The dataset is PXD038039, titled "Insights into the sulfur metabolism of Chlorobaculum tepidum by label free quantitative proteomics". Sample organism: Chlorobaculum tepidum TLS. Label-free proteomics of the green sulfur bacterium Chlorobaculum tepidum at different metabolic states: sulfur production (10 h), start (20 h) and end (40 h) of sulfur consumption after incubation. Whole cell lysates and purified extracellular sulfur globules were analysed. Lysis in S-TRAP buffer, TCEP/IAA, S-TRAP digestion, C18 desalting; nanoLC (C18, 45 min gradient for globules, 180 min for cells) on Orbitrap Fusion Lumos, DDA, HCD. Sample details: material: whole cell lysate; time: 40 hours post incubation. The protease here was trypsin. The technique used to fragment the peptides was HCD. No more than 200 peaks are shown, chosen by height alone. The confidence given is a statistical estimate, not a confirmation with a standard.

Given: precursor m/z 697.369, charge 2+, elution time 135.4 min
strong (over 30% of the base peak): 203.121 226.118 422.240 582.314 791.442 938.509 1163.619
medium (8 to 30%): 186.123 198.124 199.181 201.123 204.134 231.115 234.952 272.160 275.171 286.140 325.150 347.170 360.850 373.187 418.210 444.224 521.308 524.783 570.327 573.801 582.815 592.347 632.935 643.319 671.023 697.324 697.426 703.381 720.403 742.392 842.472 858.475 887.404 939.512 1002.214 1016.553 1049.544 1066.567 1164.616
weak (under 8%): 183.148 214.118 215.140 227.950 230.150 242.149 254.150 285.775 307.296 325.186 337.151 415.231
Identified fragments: y2+ +GK at 204.134; y3+ +A at 275.171; y4+ +F at 422.240; y5+ +V at 521.308; y6+ +A at 592.347; y7+ +Q at 720.403; y8+ +A at 791.442; y9+ +F at 938.509; y10+ +Q at 1066.567; y11+ +P at 1163.619; y11++ at 582.314; b2+ +MV at 231.115; y2-H2O+ at 186.123; y7-NH3+ at 703.381; y10-NH3+ at 1049.544; y11-NH3++ at 573.801; a2+ at 203.121; PQ-CO internal at 198.124; PQ internal at 226.118; VPQ internal at 325.186; QFA internal at 347.170; PQF internal at 373.187; FAQA internal at 418.210; PQFA internal at 444.224; PQFAQA internal at 643.319; y11++ isotope at 582.815; y9+ isotope at 939.512; y11+ isotope at 1164.616
Candidate: MVPQFAQAVFAGK, high, 99%
Modified residues: none | Organism: Chlorobaculum tepidum | Order not fixed by the main ion series: M1-V2, G12-K13